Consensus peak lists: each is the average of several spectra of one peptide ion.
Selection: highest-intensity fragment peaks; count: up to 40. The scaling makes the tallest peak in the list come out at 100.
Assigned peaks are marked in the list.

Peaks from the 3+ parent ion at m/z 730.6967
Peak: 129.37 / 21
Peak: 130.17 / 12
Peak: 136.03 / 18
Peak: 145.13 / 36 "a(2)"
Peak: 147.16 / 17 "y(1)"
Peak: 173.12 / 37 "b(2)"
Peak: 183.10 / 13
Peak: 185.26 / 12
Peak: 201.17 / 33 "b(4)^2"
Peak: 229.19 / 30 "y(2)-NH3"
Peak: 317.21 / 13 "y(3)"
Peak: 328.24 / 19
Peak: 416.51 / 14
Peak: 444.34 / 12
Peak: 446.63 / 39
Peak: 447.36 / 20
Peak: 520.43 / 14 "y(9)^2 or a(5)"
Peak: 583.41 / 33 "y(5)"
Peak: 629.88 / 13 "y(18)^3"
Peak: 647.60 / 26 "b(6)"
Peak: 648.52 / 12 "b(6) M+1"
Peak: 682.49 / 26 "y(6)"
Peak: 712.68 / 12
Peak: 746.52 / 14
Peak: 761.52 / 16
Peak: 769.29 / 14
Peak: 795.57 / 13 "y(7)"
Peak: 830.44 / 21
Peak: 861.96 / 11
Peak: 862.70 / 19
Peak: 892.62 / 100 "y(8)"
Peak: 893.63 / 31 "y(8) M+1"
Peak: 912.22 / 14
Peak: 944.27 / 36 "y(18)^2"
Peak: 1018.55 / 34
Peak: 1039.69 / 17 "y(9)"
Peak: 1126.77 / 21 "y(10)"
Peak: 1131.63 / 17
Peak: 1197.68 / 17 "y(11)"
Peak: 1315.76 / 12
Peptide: TAMPM(ox)VGMGTASFPLVHEAVK
Match confidence: possible, 55%
Other contenders: TAMPMVGM(ox)GTASFPLVHEAVK, possible, 45%

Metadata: Sample source (organism): Zea mays. The technique used to fragment the peptides was HCD. Expect fragment mass errors of up to 0.5 m/z.